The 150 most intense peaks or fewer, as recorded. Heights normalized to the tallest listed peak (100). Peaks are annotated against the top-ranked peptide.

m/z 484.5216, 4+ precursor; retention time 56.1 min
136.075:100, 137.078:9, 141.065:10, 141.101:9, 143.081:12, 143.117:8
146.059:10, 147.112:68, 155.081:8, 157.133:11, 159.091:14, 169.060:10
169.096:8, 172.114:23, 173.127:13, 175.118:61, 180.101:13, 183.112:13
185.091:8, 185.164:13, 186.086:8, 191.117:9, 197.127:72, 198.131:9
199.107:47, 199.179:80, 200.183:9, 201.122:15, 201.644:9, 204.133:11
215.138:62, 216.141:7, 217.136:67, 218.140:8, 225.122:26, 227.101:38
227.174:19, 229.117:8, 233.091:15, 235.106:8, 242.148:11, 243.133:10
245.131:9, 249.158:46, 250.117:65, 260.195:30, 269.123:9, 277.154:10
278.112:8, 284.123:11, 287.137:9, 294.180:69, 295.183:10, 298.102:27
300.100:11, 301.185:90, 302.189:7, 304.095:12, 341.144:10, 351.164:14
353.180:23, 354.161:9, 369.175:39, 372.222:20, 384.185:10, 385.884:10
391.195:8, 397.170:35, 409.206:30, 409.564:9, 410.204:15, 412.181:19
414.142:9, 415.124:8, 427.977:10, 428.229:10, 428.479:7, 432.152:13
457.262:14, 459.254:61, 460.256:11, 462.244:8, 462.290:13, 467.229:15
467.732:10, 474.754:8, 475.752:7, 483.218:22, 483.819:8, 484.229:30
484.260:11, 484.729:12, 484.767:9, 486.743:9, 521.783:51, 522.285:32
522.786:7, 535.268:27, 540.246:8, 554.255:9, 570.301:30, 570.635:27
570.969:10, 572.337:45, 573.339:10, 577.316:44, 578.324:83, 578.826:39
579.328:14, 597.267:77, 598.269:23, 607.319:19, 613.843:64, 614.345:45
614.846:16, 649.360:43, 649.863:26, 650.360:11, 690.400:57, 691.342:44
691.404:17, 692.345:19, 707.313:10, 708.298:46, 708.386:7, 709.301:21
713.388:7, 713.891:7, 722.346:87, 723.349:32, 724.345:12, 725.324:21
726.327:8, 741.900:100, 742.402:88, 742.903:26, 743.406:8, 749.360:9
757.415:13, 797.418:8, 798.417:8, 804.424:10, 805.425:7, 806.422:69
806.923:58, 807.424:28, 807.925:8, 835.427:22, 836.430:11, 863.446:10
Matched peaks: y1 = 175.118; int. GGA = 186.086; a2 = 199.179; a2+i = 200.183; y3^2 = 201.644; b2 = 227.174; int. PEG = 284.123; int. PEGG = 341.144; y9^3 = 385.884; y10^3 = 409.564; int. PEGGA = 412.181; y16^4 = 427.977; y16^4+i = 428.229; y16^4+2i = 428.479; y7^2 = 457.262; int. PEGGAA = 483.218; y8^2 = 521.783; y8^2+i = 522.285; y8^2+2i = 522.786; y16^3 = 570.301; y16^3+i = 570.635; y16^3+2i = 570.969; y9^2 = 578.324; y9^2+i = 578.826; y9^2+2i = 579.328; y10^2 = 613.843; y10^2+i = 614.345; y10^2+2i = 614.846; y11^2 = 649.360; y11^2+i = 649.863; y11^2+2i = 650.360; y13^2 = 713.388; y13^2+i = 713.891; y14^2 = 741.900; y14^2+i = 742.402; y14^2+2i = 742.903; y14^2+3i = 743.406; y6 = 757.415; y15-H2O^2 = 797.418; y15^2 = 806.422; y15^2+i = 806.923; y15^2+2i = 807.424; y15^2+3i = 807.925
Suggested sequence: LIPEGGAAALERPEEVKR
How sure: 0.99
Other contenders: none in contention
Modifications: none
Elemental formula: C84H143N25O27
Intensity explained: 34%
Backbone bonds with an ion: 12 of 17
Protein: 2-oxoglutarate dehydrogenase complex component E1 (OGDH, A0A671TLQ0)
Position in protein: 914-931
Residues the ladder does not order: G6-A7, P13-E15, V16-K17

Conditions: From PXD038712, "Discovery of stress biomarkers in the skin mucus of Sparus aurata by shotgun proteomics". Derived from Sparus aurata. Gilthead seabream were exposed to mild and more intense levels of different stressors (overcrowding, repeated net-handling, hypoxia) in triplicate tanks, with four fish per tank sampled. Skin mucus proteomes were profiled by shotgun proteomics to find minimally invasive stress biomarkers and stress-related pathway changes. Sample conditions: material: skin mucus; treatment: hypoxia. Digestion enzyme: trypsin. What were the spectra measured on? Q Exactive.